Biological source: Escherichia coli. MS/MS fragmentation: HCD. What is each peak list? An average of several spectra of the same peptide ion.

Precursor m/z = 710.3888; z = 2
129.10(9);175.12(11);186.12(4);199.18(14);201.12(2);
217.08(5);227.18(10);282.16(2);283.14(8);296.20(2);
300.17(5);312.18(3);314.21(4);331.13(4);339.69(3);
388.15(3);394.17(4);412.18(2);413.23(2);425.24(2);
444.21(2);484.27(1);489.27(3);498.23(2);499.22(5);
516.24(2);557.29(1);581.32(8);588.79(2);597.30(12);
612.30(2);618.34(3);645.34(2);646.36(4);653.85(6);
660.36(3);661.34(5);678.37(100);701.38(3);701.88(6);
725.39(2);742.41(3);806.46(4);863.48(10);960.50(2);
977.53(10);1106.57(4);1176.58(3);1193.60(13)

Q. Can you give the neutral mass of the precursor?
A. 1418.763 Da; that is (m/z − 1.00728) times 2.

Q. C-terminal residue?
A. Arginine (R).

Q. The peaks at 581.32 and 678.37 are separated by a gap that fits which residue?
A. Measured gap 97.05 versus residue mass 97.05: a match to proline (P).

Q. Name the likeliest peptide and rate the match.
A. ILSENGKPPATHR - 99%

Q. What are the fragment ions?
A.
y_1+	175.12
y_2+	312.18
y_3+	413.23
y_4+	484.27
y_5+	581.32
y_6+	678.37
y_6++	339.69
y_7+	806.46
y_8+	863.48
y_9+	977.53
y_9++	489.27
y_10+	1106.57
y_11+	1193.60
y_11++	597.30
y_12++	653.85
b_2+	227.18
b_3+	314.21
b_5+	557.29
b_7+	742.41
y_6-H2O+	660.36
y_6-NH3+	661.34
y_9-NH3+	960.50
y_11-NH3+	1176.58
y_11-NH3++	588.79
y_12-NH3++	645.34
b_3-H2O+	296.20
b_4-H2O+	425.24
b_7-NH3+	725.39
a_2+	199.18
p-H2O++	701.38
p-NH3++	701.88
internal GK	186.12
internal LS	201.12
internal SE	217.08
internal NGK	300.17
internal SEN	331.13
internal SENG	388.15
internal LSEN	444.21

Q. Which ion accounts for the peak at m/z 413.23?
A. Peak at m/z 413.23, assigned y_3+: the last 3 residues (THR), charge 1+.

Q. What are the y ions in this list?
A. y1, y2, y3, y4, y5, y6, y7, y8, y9, y10, y11 and y12.